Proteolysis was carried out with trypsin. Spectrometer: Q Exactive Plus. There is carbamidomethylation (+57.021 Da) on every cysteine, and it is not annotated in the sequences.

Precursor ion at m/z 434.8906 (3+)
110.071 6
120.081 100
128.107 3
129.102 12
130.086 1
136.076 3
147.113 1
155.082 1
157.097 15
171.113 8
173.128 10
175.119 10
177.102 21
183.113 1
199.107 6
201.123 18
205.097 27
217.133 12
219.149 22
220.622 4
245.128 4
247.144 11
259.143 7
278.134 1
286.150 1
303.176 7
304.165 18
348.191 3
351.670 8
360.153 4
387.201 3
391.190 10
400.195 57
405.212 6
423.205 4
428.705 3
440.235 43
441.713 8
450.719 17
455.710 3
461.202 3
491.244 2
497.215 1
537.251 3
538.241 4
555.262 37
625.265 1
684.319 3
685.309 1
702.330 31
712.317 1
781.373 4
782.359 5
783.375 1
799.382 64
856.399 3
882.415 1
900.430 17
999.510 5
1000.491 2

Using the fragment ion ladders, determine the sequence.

Precursor m/z = 434.8906, charge = 3+, neutral mass = 1301.650 Da.

Take water plus a proton (19.018) as the start and read the y series from the C-terminus:
y1 175.119: +156.101 = R
y2 303.176: +128.057 = Q
y3 440.235: +137.059 = H
y4 555.262: +115.027 = D
y5 702.330: +147.068 = F
y6 799.382: +97.052 = P
y7 900.430: +101.048 = T
Spacing between the final y ion and MH+: 402.23 = an open gap

b series, N-terminal residue first, counted from a proton (1.007):
b? 157.097: +156.090 = perhaps R, or G + V (order unknown)
b? 304.165: +147.068 = F
b? 1000.491: +696.326 = an open gap
Delta (MH+ - H2O - last b): 284.16 = perhaps Q + R (order unknown)

Across the two ladders, b 304.165 to the complement of y 900.430: 99.07 = V

Partial sequence: [156.090]FVTPFDHQR.

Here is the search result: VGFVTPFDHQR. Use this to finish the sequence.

Gap 156.090 -> VG (156.090)
Calculated mass 1301.652 Da; observed 1301.650 Da.

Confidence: 99%
Peak labels: 120.081 is imm F; 799.382 is y6; 400.195 is y6++; 440.235 is y3; 555.262 is y4; 702.330 is y5; 205.097 is internal-GF; 219.149 is internal-FV-CO; 177.102 is internal-GF-CO; 304.165 is b3; 201.123 is internal-VT; 900.430 is y7; 450.719 is y7++; 157.097 is b2; 217.133 is internal-PF-CO; 129.102 is a2; 247.144 is internal-FV; 175.119 is y1; 173.128 is internal-VT-CO; 391.190 is y6-H2O++; 441.713 is y7-H2O++; 351.670 is y5++; 171.113 is internal-TP-CO; 303.176 is y2; 405.212 is internal-GFVT; 110.071 is imm H; 199.107 is internal-TP; 782.359 is y6-NH3; 360.153 is internal-PFD; 245.128 is internal-PF; 220.622 is y3++; 538.241 is y4-NH3; 781.373 is y6-H2O; 423.205 is y3-NH3; 684.319 is y5-H2O; 537.251 is y4-H2O; 348.191 is internal-FVT; 461.202 is internal-TPFD; 491.244 is y8-H2O++; 1000.491 is b9; 278.134 is y4++; 882.415 is y7-H2O; 497.215 is internal-PFDH; 183.113 is internal-VT-H2O; 685.309 is y5-NH3